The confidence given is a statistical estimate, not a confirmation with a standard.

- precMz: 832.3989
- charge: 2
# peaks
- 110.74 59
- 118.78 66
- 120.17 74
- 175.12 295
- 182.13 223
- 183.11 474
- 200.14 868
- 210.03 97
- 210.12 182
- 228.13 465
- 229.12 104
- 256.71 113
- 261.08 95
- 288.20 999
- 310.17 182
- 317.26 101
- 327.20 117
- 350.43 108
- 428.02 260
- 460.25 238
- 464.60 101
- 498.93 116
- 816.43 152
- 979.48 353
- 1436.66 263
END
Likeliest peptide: QVVENDYQVEGDLR
Reliability: 0.99
PTMs: none | Calculated mass: 1662.7849 Da | Matched intensity: 69% | Bonds covered: 7 of 13 | Protein: Small ribosomal subunit protein uS13 (rpsM, Q31L28) | Residues: 58-71 | Species: Synechococcus elongatus | Neutral mass: 1662.783 Da | Residues whose order the peaks leave open: Q1-V2, E4-D6, Q8-E10, G11-D12
Peak identities: 175.12 y_1 +R; 288.20 y_2 +L; 460.25 y_4 +GD; 816.43 y_7 +QVE; 979.48 y_8 +Y; 1436.66 y_12; 228.13 b_2 +QV; 327.20 b_3 +V; 210.12 b_2-H2O; 310.17 b_3-NH3; 200.14 a_2; 229.12 internal VE

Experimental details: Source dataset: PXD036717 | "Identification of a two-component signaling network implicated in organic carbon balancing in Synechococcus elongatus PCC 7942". Sample from Synechococcus elongatus PCC 7942 = FACHB-805. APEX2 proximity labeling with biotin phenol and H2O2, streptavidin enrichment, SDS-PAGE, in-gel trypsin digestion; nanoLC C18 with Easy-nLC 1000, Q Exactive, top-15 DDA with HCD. Sample details: strain: PCC 7942; material: cells; genotype: sucrose export strain (CscB-SPS); extract: streptavidin-enriched biotinylated proteins; comparison: CikB-APEX2 bait versus parent strain without fusion. Protease used: trypsin. Acquisition was done on Q Exactive. The peak lists were processed by MaxQuant, which moves fragments of known charge to their 1+ m/z.